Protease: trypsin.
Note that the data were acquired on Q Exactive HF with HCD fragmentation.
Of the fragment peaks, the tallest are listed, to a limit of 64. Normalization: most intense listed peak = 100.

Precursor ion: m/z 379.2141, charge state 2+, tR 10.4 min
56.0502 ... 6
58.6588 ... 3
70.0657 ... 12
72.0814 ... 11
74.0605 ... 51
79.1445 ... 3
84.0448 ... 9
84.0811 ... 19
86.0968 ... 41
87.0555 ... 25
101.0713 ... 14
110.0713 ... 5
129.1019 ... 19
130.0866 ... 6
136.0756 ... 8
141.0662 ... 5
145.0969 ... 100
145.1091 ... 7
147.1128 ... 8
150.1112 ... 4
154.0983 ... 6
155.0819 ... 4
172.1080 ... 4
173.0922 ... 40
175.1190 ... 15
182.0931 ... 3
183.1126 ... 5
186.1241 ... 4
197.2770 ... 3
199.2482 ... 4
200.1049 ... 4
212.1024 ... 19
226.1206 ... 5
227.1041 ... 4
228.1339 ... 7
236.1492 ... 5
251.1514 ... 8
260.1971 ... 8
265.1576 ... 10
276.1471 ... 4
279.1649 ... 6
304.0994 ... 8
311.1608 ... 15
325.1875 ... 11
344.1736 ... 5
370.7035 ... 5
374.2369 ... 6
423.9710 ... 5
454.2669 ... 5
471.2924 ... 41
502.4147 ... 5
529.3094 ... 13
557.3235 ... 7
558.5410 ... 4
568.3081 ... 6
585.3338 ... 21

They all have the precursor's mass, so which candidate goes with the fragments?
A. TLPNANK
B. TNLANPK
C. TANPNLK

TANPNLK, candidate C. Matched b and y ions by option: 1 for A, 1 for B and 7 for C.

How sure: 99%
Matched peaks: 70.0657 (immonium P); 74.0605 (a1); 84.0811 (immonium K-NH3); 86.0968 (immonium L/I); 87.0555 (immonium N); 129.1019 (y1-H2O); 130.0866 (y1-NH3); 145.0969 (a2); 147.1128 (y1); 155.0819 (b2-H2O); 173.0922 (b2); 212.1024 (internal-NP); 228.1339 (internal-NL); 236.1492 (y4++); 260.1971 (y2); 325.1875 (internal-PNL); 370.7035 (parent-NH3++); 374.2369 (y3); 454.2669 (y4-NH3); 471.2924 (y4); 568.3081 (y5-NH3); 585.3338 (y5)